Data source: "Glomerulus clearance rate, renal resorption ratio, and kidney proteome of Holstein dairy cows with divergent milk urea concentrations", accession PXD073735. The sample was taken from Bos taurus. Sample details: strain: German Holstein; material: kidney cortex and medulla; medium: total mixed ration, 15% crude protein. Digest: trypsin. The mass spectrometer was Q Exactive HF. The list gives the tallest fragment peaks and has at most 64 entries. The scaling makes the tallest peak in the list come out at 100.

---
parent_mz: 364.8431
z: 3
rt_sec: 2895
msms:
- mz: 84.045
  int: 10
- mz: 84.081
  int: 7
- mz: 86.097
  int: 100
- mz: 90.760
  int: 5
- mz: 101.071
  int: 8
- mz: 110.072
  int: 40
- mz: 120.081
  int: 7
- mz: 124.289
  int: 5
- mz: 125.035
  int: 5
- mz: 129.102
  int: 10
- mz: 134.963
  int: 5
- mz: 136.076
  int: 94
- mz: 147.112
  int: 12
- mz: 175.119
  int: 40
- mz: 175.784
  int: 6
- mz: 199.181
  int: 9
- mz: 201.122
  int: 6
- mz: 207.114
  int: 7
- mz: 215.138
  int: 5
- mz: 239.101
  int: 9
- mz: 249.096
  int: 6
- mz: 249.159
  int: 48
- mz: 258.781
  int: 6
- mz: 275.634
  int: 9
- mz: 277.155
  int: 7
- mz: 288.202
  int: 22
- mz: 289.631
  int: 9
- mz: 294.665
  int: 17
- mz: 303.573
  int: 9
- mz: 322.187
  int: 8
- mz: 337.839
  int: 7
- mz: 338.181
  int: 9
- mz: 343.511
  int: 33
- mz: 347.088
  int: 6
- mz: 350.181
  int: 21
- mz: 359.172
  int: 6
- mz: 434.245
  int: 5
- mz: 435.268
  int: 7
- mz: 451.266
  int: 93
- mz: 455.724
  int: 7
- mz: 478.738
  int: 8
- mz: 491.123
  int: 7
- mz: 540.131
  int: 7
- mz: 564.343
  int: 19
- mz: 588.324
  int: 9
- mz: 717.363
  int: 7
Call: M(ox)DLEHYLR, 99%
Monoisotopic mass: 1091.5070 Da; Precursor error: +0.4 ppm; Cleavages seen: 5 of 7; Taxon: Bos taurus; Order taken from the database: M1-L3
Matched peaks: Imm-E-H2O = 84.045, Imm-L/I = 86.097, Imm-H = 110.072, Imm-Y = 136.076, y1 = 175.119, YL-CO internal = 249.159, YL internal = 277.155, y2 = 288.202, y4^2+ = 294.665, p-CH4SO^3+ = 343.511, y5-H2O^2+ = 350.181, y3 = 451.266, y4 = 588.324, y5 = 717.363